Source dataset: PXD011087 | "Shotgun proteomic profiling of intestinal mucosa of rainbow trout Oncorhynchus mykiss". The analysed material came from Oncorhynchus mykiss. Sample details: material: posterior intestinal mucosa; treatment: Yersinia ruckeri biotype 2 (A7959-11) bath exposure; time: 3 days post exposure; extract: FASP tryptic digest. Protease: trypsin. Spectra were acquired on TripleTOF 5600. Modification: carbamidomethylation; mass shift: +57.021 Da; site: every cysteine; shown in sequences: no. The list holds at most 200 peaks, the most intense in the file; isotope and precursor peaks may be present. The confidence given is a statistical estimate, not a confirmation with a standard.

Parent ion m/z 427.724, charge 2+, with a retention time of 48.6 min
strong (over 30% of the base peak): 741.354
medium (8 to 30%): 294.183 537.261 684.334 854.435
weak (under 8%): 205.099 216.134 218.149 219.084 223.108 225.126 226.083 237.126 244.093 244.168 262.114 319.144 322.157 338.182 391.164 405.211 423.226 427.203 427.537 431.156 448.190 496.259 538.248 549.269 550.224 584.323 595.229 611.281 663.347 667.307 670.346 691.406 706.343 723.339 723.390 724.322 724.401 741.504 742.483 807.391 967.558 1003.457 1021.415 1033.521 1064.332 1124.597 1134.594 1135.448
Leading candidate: LGFNEFK, probability 99%
Formula: C41H59N9O11
Share of listed intensity explained: 74%
Bond coverage: 5 of 6
Source protein: Grancalcin (GCA, A0A060WPJ0)
Protein positions: 114-120
Protein's organism: Oncorhynchus mykiss
Precursor neutral mass: 853.433 Da
Residues whose order the peaks leave open: F6-K7
Annotated peaks:
226.08 → internal NE-H2O
244.09 → internal NE
294.18 → y2
405.21 → y3-H2O
423.23 → y3
537.26 → y4
667.31 → y5-NH3
684.33 → y5
723.34 → y6-H2O
724.32 → y6-NH3
741.35 → y6
854.44 → prec